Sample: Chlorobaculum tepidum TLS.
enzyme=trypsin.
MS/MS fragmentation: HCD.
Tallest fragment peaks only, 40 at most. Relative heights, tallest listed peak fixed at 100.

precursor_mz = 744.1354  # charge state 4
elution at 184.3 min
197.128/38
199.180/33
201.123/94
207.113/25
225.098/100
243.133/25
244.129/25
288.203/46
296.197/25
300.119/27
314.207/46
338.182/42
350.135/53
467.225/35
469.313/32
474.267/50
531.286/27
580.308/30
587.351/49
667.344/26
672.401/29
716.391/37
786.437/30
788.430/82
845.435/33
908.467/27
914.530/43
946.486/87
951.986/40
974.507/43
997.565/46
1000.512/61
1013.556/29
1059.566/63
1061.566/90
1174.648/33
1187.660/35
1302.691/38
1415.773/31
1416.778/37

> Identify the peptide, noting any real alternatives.
KVAGIGFDWPSDEGVLDKLTEEIGELR
How sure: firm

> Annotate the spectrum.
y8 (946.486); b8 (788.430); y9 (1059.566); y18²⁺ (1000.512); y4 (474.267); y5 (587.351); y2 (288.203); b9 (974.507); y17²⁺ (951.986); y11 (1302.691); y6 (716.391); y12 iso1 (1416.778); y10 (1187.660); y7 (845.435); b5 (469.313); y12 (1415.773); y14²⁺ (786.437); PSD internal (300.119); y16²⁺ (908.467); y18³⁺ (667.344); EI internal (243.133); DK internal (244.129)
Probable co-eluting peptide: TVLIM[Oxidation]ELINNIAK, charge 2, m/z 744.43; its peaks: b2 (201.123); b3 (314.207); y6 (672.401); y8 (914.530); y9 (1061.566); y10 (1174.648)